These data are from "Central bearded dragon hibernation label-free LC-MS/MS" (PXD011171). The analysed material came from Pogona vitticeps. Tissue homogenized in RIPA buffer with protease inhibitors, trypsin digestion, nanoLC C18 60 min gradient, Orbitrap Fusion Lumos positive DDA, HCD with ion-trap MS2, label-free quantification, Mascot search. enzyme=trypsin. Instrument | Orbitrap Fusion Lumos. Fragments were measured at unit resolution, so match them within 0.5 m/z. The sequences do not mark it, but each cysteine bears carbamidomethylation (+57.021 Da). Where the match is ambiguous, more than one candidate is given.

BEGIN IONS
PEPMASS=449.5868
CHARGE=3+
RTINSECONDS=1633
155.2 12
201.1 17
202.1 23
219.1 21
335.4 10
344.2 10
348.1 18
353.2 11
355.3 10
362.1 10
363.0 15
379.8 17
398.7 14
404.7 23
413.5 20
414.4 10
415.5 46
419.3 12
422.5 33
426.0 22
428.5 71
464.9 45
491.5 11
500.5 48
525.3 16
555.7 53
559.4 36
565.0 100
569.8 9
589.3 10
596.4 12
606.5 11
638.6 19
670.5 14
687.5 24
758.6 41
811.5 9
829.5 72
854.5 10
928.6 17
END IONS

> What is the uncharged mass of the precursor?
First m/z − 1.00728, then × 3: 1345.739 Da.

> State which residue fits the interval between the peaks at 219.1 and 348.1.
The difference is 129.0, which corresponds to glutamate (E), residue mass 129.0.

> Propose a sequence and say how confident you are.
AM[Oxidation]EAVAAQGKVKK (99%)

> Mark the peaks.
  201.1 b2-H2O
  219.1 b2
  344.2 y6++
  348.1 b3
  379.8 y7++
  415.5 y8++
  419.3 b4
  426.0 y12+++
  464.9 y9++
  500.5 y10++
  559.4 y5
  565.0 y11++
  589.3 b6
  638.6 y12++
  670.5 y6-NH3
  687.5 y6
  758.6 y7
  829.5 y8
  928.6 y9

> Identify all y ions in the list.
y5, y6, y7, y8, y9, y10, y11 and y12.

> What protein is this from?
Phosphoglycerate mutase (PGAM1, A0ABM5G2C5), residues 243 to 255 (not unique: other genes encoding it, 1).

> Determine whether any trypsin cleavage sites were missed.
2 altogether: after K10 and K12.